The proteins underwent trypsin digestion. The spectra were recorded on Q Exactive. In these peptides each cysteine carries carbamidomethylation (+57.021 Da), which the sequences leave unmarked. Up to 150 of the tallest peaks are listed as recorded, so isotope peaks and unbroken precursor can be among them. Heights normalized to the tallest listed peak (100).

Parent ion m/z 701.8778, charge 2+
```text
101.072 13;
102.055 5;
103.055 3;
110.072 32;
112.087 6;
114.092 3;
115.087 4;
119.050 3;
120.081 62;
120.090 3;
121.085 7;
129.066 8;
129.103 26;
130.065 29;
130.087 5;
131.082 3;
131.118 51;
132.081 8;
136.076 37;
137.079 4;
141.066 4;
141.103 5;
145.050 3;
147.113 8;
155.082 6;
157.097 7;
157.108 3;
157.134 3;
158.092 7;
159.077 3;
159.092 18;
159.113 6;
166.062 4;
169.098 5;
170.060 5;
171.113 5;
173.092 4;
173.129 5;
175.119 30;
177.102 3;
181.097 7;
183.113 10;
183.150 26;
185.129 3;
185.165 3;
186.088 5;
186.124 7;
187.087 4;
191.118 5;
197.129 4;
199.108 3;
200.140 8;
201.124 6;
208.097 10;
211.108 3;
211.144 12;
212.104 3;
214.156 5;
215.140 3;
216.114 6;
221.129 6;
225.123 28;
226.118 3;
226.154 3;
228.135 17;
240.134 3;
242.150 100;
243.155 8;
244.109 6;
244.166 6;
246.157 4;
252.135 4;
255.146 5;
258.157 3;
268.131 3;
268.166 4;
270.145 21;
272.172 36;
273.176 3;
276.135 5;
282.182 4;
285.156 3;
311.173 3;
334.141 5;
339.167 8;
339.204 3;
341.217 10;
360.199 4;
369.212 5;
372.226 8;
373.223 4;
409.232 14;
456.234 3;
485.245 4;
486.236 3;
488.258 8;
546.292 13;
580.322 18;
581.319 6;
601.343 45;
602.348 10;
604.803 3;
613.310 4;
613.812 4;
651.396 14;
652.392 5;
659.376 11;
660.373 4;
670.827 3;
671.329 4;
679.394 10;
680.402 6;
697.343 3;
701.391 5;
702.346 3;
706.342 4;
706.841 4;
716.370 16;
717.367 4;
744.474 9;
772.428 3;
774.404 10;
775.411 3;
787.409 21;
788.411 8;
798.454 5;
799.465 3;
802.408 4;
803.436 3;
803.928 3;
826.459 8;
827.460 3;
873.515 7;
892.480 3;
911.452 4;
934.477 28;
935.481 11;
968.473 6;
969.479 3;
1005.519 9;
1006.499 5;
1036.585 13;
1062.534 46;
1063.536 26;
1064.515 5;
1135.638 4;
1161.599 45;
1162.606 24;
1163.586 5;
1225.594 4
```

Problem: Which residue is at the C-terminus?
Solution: Residue: arginine (R).

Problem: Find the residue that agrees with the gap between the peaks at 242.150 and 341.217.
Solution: Peak-to-peak difference 99.067; matches valine (V), residue mass 99.068.

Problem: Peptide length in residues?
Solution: Number of residues: 13.

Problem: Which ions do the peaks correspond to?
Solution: 175.119 (y1+); 246.157 (y2+); 360.199 (y3+); 488.258 (y4+); 601.343 (y5+); 716.370 (y6+); 787.409 (y7+); 934.477 (y8+); 1005.519 (y9+); 1062.534 (y10+); 1161.599 (y11+); 242.150 (b2+); 341.217 (b3+); 802.408 (b8+); 157.108 (y1-H2O+); 158.092 (y1-NH3+); 225.123 (b2-NH3+); 214.156 (a2+); 228.135 (int. VGA); 276.135 (int. GAF); 285.156 (int. QVG); 334.141 (int. FAD); 101.072 (immonium Q); 112.087 (immonium R-NH3); 120.081 (immonium F); 121.085 (immonium F M+1); 243.155 (b2+ M+1); 602.348 (y5+ M+1); 717.367 (y6+ M+1); 788.411 (y7+ M+1); 935.481 (y8+ M+1); 1063.536 (y10+ M+1); 1162.606 (y11+ M+1)

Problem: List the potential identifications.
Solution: LQVGAFADIQNAR
P(correct): 99%

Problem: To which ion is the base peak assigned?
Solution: m/z 242.150, ion b2+, the first 2 residues (LQ), charge 1+.